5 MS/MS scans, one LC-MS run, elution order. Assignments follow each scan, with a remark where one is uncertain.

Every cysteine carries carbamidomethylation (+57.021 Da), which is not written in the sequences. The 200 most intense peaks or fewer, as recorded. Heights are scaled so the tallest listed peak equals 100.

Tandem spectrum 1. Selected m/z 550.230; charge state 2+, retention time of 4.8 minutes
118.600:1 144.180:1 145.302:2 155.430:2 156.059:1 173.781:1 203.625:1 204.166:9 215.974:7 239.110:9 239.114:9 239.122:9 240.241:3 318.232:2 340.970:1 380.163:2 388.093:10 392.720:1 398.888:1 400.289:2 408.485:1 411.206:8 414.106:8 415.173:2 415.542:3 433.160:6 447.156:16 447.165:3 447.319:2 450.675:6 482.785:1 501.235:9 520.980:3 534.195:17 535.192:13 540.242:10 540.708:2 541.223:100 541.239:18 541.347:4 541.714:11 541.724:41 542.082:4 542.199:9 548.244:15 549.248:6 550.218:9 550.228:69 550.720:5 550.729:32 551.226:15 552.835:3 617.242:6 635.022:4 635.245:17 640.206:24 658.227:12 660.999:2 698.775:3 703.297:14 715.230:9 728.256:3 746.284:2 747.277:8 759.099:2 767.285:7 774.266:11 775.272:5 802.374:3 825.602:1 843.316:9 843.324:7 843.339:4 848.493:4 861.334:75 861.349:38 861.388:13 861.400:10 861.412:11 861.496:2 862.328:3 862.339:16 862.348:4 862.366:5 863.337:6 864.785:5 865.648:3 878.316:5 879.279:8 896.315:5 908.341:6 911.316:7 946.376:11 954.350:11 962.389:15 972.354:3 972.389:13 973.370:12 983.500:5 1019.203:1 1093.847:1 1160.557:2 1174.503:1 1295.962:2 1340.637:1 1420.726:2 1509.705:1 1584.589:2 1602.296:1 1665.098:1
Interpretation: HTPETSY[Phospho]GK
Match confidence: 0.99
Next best: -
Chemical formula: C44H67N12O19P; Species: Homo sapiens; Precursor neutral mass: 1098.445 Da
Labelled peaks:
239.114 b2
388.093 internal SY[Phospho]G
447.165 y3
501.235 precursor-H3PO4++
534.195 y4
541.223 precursor-H2O++
541.714 precursor-NH3++
548.244 b5-H2O
549.248 b5-H2O isotope
550.228 precursor++
550.729 precursor++ isotope
551.226 precursor++ 2nd isotope
635.245 y5
715.230 internal PETSY[Phospho]G
843.324 y7-H2O
861.334 y7
878.316 b7-H2O
896.315 b7
962.389 y8

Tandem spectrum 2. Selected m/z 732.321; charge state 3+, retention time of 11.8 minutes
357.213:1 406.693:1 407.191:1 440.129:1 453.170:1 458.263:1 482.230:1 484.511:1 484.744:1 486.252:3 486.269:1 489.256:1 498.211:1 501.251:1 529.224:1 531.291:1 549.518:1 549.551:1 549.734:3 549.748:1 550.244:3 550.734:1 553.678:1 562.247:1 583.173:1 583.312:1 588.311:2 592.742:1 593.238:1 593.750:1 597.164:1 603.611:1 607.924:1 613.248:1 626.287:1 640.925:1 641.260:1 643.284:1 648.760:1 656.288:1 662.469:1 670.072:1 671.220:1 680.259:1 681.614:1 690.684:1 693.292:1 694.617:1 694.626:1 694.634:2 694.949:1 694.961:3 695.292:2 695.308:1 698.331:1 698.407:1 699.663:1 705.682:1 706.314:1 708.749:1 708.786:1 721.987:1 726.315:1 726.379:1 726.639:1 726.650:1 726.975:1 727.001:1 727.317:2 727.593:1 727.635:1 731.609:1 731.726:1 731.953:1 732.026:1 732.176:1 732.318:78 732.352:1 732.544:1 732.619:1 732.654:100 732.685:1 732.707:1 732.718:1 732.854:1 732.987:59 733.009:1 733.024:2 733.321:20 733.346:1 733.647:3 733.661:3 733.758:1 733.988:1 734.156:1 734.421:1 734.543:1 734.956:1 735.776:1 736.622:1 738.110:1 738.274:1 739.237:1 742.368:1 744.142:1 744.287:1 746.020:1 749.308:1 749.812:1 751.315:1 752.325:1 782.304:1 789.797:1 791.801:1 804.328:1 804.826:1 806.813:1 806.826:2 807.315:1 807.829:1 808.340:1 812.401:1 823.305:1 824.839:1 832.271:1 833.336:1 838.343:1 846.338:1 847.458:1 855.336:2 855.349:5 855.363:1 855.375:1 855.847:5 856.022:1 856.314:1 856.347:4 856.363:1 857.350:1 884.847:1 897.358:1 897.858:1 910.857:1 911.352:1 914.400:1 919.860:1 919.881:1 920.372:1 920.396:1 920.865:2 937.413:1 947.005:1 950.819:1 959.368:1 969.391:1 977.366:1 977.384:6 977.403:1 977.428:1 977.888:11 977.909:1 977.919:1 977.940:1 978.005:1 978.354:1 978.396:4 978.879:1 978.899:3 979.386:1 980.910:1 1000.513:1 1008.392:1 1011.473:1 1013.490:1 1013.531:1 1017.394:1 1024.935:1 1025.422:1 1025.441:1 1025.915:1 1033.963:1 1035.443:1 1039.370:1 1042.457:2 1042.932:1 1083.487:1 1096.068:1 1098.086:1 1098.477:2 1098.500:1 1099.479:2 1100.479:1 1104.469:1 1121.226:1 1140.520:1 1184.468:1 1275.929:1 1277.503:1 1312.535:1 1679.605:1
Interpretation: IKDEPDNAQEY[Phospho]SHGQQQK
Match confidence: 0.99
Next best: -
Chemical formula: C88H136N27O37P; Species: Homo sapiens; Precursor neutral mass: 2193.941 Da
Labelled peaks:
357.213 b3
406.693 b7++
458.263 a4
486.252 b4
531.291 y4
562.247 b10-NH3++
583.312 b5
588.311 y5
592.742 y9++
694.626 y17+++
698.331 b6
699.663 precursor-H3PO4+++
726.315 precursor-H2O+++
726.639 precursor-NH3+++
726.650 precursor-H2O+++ isotope
726.975 precursor-NH3+++ isotope
732.318 precursor+++
749.308 y12++
749.812 y12++ isotope
804.328 b13++
804.826 b13++ isotope
806.826 y13++
812.401 y7
846.338 y14-H2O++
855.349 y14++
855.847 y14++ isotope
856.347 y14++ 2nd isotope
910.857 y15-H2O++
911.352 y15-H2O++ isotope
919.881 y15++
977.384 y16++
977.888 y16++ isotope
1011.473 b9
1024.935 b17++
1025.441 b17++ isotope
1140.520 b10
1184.468 y9
1312.535 y10

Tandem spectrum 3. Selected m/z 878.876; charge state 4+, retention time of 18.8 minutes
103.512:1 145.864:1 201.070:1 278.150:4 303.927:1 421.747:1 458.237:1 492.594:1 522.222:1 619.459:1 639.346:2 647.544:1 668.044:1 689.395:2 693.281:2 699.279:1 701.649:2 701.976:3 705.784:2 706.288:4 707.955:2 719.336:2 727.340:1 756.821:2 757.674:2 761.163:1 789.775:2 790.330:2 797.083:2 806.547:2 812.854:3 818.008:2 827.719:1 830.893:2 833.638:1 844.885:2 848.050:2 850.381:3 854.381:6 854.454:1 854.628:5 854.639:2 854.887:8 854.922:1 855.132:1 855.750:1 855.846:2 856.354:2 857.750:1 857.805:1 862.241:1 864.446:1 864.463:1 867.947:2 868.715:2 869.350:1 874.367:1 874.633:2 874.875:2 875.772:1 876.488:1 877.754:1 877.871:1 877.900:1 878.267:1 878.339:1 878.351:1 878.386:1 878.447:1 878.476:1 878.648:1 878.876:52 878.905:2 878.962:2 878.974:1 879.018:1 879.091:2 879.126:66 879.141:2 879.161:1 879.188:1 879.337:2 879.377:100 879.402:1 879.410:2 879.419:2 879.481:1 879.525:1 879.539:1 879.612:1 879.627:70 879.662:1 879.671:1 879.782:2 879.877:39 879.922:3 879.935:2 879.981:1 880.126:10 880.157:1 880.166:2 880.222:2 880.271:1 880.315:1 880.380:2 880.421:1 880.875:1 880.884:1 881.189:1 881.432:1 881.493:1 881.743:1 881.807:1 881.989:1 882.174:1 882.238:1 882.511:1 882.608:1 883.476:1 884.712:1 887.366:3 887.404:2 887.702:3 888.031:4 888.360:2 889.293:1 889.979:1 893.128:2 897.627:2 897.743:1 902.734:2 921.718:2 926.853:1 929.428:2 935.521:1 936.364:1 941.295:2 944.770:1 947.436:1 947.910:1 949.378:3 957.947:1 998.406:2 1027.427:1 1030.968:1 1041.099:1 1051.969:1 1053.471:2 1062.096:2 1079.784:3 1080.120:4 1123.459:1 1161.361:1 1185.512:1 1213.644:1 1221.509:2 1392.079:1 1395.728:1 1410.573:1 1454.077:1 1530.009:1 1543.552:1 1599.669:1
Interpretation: LGSAS[Phospho]SSHGSIQESHKASRDPS[Phospho]PIQDGNEDMK
Match confidence: 0.10
Next best: LGS[Phospho]ASSSHGSIQESHKASRDPS[Phospho]PIQDGNEDMK (0.10); LGSASSSHGS[Phospho]IQESHKASRDPS[Phospho]PIQDGNEDMK (0.05); none of these (0.75)
The site of the modification is ambiguous.
Precursor neutral mass: 3511.475 Da
Labelled peaks (top candidate):
278.150 y2
522.222 y4
693.281 y6
701.649 b20+++
705.784 y12++
854.381 precursor-H3PO4++++
854.628 precursor-H3PO4++++ isotope
854.639 precursor-H3PO4++++ isotope
874.367 precursor-H2O++++
874.633 precursor-NH3++++
878.876 precursor++++
902.734 y24+++
936.364 y8
1051.969 b20++
1062.096 y28+++
1410.573 y12

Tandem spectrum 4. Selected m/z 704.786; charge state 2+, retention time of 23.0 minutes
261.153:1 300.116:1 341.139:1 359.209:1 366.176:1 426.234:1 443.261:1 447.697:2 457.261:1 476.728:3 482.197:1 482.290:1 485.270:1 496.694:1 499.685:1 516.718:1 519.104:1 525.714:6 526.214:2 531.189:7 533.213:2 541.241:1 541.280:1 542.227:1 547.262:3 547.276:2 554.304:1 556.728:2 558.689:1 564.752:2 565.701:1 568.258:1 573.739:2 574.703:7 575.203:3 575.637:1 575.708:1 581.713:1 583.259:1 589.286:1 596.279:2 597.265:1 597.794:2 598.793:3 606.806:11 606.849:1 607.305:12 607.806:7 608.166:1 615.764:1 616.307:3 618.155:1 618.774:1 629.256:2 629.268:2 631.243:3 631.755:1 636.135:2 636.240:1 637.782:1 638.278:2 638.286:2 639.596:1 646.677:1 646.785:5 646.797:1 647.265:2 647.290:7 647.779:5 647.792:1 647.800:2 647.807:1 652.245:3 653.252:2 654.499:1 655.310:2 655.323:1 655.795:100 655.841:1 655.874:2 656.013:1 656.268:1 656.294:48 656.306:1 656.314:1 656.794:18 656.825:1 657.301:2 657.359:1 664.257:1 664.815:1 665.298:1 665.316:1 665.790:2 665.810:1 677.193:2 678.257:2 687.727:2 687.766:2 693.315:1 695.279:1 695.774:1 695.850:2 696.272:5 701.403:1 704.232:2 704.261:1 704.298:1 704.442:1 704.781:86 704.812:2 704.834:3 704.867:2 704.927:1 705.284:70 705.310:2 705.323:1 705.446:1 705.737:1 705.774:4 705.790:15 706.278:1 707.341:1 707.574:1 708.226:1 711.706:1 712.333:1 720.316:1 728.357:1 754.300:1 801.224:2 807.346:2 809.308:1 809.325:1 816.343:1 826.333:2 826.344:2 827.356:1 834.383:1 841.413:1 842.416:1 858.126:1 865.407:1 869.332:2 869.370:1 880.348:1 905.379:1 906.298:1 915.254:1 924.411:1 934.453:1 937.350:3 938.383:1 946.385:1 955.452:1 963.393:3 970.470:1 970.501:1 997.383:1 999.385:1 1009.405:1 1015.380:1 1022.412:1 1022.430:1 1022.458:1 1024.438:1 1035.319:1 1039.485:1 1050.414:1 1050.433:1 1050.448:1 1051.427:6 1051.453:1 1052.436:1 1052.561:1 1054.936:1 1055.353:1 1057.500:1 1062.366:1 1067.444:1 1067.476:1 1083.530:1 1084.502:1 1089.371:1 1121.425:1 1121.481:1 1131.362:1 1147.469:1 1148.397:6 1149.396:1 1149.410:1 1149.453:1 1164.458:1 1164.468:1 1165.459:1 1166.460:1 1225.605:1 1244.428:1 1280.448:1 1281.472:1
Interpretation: FLSHS[Phospho]TDS[Phospho]LNK
Match confidence: 0.85
Next best: FLSHS[Phospho]T[Phospho]DSLNK (0.05)
The site of the modification is ambiguous.
Chemical formula: C54H87N15O25P2; Species: Homo sapiens; Precursor neutral mass: 1407.557 Da
Labelled peaks (top candidate):
261.153 y2
443.261 y4-H3PO4
482.197 y8-H3PO4++
525.714 b9-H3PO4++
526.214 b9-H3PO4++ isotope
531.189 y8++
565.701 b9-H2O++
574.703 b9++
575.203 b9++ isotope
575.708 b9++ 2nd isotope
631.243 y10++
652.245 b5
653.252 b5 isotope
655.310 b6-H3PO4
655.795 precursor-H3PO4++
695.774 precursor-H2O++
704.781 precursor++
826.333 y7-H3PO4
906.298 y7-H2O
963.393 y8-H3PO4
1035.319 b8
1050.414 b9-H3PO4
1131.362 y9-NH3
1148.397 b9
1149.396 b9 isotope
1149.410 b9 isotope
1164.458 b10-H3PO4
1165.459 b10-H3PO4 isotope
1166.460 b10-H3PO4 2nd isotope
1244.428 b10-H2O

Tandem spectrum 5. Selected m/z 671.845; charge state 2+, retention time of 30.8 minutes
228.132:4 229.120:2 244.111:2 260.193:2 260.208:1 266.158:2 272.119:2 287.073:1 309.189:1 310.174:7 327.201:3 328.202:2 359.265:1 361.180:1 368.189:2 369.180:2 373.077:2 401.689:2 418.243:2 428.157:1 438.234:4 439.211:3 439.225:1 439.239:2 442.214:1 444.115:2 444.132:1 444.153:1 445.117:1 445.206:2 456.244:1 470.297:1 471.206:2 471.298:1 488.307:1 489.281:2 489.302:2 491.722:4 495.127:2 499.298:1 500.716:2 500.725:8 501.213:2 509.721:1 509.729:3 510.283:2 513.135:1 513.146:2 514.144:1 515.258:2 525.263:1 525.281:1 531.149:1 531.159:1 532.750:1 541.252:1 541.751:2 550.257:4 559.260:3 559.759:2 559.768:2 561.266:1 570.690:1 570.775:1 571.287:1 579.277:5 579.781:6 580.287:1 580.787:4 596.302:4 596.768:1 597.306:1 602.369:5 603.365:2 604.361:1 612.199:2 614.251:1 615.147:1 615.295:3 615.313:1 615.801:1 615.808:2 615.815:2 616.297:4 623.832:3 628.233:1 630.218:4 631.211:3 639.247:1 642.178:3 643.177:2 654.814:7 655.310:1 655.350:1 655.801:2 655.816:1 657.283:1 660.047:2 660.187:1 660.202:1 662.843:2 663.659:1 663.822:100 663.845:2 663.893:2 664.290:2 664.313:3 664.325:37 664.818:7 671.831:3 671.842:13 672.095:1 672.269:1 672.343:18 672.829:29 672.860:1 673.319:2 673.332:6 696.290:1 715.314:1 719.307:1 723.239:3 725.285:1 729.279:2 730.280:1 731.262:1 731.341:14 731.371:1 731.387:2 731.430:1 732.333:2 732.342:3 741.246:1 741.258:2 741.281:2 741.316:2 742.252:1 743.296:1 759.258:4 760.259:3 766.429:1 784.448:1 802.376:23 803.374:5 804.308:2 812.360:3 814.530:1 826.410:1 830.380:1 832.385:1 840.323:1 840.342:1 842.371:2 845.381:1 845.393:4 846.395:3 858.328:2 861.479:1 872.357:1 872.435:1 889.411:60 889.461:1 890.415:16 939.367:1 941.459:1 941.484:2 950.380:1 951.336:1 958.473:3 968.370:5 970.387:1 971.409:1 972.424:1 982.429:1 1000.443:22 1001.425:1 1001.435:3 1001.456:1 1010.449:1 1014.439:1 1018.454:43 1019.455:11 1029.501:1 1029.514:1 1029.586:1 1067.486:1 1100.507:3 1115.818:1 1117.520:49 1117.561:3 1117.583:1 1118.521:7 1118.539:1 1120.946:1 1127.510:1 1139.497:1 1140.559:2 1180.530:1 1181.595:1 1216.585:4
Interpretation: LAEALY[Phospho]IADRK
Match confidence: 0.90
Next best: -
Chemical formula: C57H96N15O20P; Species: Homo sapiens; Precursor neutral mass: 1341.675 Da
Labelled peaks:
418.243 y3
489.281 y4
515.258 y8++
570.775 y9-H2O++
579.781 y9++
580.287 y9++ isotope
602.369 y5
615.295 y10++
615.801 y10++ isotope
662.843 precursor-H2O++
671.842 precursor++
672.343 precursor++ isotope
741.316 b6
845.393 y6
846.395 y6 isotope
941.459 y7-NH3
958.473 y7
1029.514 y8
1140.559 y9-H2O

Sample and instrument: The sample is from Homo sapiens. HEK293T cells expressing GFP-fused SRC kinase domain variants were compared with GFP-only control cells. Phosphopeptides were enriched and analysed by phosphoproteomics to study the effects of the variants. Experimental condition: strain: HEK293T; material: cell lysate; extract: TiO2 phosphopeptide enrichment. Digest: trypsin.